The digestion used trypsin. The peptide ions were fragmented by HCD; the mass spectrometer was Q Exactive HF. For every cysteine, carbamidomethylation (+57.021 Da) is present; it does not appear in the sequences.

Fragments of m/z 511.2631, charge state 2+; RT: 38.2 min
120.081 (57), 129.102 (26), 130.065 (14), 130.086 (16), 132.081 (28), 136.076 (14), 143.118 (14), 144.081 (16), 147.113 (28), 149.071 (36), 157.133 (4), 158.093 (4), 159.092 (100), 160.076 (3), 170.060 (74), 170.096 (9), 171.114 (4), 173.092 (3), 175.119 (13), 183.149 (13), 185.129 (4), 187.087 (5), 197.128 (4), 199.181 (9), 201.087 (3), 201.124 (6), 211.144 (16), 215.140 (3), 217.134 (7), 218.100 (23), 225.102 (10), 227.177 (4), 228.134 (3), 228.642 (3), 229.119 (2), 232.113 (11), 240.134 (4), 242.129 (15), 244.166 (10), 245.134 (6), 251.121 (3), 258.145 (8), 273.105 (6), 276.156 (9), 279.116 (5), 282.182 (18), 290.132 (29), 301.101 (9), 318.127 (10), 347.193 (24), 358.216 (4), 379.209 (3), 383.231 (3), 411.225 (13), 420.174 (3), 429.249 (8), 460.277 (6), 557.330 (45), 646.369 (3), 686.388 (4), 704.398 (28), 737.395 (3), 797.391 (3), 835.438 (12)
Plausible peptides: {"WMFPLAEK": 0.99}
Molecular formula: C50H72N10O11S
Monoisotopic mass: 1020.5103 Da
Bonds covered: 7 of 7
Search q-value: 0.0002
Stretches of unproven order: none
Fragment ions:
- 120.081: imm. F
- 129.102: y1-H2O
- 130.086: y1-NH3
- 147.113: y1
- 157.133: int LA-CO
- 159.092: imm. W
- 173.092: int AE-CO
- 183.149: int PL-CO
- 185.129: int LA
- 201.087: int AE
- 211.144: int PL
- 251.121: int MF-CO
- 258.145: y2-H2O
- 276.156: y2
- 279.116: int MF
- 282.182: int PLA
- 290.132: a2
- 318.127: b2
- 347.193: y3
- 358.216: int FPL
- 411.225: int PLAE
- 429.249: int FPLA
- 460.277: y4
- 557.330: y5
- 686.388: y6-H2O
- 704.398: y6
- 835.438: y7